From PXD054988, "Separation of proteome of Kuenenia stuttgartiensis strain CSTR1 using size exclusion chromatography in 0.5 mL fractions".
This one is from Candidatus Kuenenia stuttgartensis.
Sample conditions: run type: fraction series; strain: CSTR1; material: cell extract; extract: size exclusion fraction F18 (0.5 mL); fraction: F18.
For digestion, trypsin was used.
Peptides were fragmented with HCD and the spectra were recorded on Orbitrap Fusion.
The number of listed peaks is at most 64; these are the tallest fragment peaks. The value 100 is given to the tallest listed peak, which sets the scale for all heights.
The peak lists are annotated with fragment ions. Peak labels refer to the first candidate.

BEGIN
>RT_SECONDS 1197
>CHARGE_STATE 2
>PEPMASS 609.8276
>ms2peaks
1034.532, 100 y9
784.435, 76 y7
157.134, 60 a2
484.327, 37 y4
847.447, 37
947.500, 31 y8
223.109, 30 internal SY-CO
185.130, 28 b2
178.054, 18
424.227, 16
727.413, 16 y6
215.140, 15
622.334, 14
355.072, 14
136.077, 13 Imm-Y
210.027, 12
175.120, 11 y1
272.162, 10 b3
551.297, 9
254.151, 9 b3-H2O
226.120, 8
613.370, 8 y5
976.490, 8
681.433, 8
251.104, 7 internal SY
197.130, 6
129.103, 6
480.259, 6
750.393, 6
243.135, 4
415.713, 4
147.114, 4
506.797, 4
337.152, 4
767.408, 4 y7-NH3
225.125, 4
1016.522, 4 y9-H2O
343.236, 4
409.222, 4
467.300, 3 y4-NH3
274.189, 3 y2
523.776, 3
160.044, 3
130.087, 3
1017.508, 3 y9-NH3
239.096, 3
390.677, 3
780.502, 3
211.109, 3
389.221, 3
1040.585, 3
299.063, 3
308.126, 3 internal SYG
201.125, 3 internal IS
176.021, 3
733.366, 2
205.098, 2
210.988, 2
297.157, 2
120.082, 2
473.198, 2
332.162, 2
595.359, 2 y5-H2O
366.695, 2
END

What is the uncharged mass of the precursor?
1217.641 Da, where the mass equals 2 times (m/z − 1.00728).

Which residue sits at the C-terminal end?
Arginine, R.

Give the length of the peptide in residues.
It has 11 residues.

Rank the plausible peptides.
#1 AISYGNEPIVR, probability 99%
Apparently also in the isolation window: EIEPQAAASFR (2+), giving b2 243.135, y3 409.222, y4 480.259, y5 551.297, y6 622.334, y7 750.393, y8 847.447, y9 976.490